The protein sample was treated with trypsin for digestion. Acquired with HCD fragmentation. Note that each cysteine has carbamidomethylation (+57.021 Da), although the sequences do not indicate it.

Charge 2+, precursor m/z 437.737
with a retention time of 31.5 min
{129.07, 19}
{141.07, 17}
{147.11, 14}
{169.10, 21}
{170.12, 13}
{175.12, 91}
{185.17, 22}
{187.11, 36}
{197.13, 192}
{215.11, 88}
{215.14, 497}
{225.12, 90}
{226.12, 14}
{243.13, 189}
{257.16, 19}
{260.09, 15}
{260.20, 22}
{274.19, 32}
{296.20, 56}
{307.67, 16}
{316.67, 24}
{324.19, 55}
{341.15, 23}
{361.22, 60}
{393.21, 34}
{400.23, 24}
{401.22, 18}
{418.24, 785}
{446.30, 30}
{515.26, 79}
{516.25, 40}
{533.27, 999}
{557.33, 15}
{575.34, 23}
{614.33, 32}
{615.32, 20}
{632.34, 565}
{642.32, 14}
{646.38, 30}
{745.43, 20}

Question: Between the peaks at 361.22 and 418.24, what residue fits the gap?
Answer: The match is glycine (G): gap 57.02, residue mass 57.02.

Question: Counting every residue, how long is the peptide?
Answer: 8 residues.

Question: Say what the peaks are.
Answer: 175.12 y1, 274.19 y2, 361.22 y3, 418.24 y4, 533.27 y5, 632.34 y6, 316.67 y6^2+, 745.43 y7, 243.13 b2, 257.16 y2-NH3, 400.23 y4-H2O, 401.22 y4-NH3, 515.26 y5-H2O, 614.33 y6-H2O, 615.32 y6-NH3, 307.67 y6-H2O^2+, 225.12 b2-H2O, 324.19 b3-H2O, 215.14 a2, 169.10 internal SV-H2O, 187.11 internal SV, 260.09 internal N[Deamidated]GS

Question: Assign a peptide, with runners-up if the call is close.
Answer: ELVN[Deamidated]GSVR (99%)

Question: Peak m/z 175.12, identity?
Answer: Peak m/z 175.12 -> y1: the last residue (R), charge 1+.

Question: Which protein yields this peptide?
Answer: Protein cordon-bleu (COBL, O75128), residues 1035 to 1042.

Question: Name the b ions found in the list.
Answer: b2.

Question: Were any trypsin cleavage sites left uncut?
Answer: Missed cleavages: none.